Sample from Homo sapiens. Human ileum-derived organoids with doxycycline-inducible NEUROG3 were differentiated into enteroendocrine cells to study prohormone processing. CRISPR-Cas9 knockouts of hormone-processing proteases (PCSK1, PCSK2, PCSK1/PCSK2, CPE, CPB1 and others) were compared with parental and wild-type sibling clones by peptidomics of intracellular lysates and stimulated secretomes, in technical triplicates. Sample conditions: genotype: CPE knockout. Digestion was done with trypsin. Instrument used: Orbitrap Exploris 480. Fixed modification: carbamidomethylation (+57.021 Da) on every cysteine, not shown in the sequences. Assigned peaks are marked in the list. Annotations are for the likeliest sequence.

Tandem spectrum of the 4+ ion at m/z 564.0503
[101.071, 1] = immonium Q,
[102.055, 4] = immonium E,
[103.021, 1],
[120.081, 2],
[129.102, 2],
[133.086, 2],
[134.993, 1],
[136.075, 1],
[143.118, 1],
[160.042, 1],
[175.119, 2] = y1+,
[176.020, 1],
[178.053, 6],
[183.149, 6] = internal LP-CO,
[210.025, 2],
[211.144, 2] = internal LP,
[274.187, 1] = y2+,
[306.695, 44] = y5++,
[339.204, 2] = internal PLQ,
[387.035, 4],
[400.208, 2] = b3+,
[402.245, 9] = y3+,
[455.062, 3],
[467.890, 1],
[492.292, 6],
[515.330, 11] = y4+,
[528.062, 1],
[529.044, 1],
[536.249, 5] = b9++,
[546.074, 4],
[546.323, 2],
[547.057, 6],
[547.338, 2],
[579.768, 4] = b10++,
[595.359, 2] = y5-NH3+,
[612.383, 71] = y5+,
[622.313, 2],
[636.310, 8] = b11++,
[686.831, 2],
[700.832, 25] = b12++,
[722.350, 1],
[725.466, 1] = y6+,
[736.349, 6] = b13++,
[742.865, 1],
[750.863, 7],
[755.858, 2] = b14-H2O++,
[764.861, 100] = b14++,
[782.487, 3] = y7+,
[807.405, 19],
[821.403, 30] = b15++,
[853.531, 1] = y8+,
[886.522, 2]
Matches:
1. GWRPSSREDSLEAGLPLQVR | 99%
Monoisotopic mass: 2252.1662 Da | Precursor error: +2.6 ppm | Explained intensity: 80% | Cleavages seen: 12 of 19 | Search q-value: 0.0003 | From protein: Chromogranin-A (CHGA, P10645) | Organism: Homo sapiens | Measured neutral mass: 2252.172 Da | Residues whose order the peaks leave open: G1-R3, P4-D9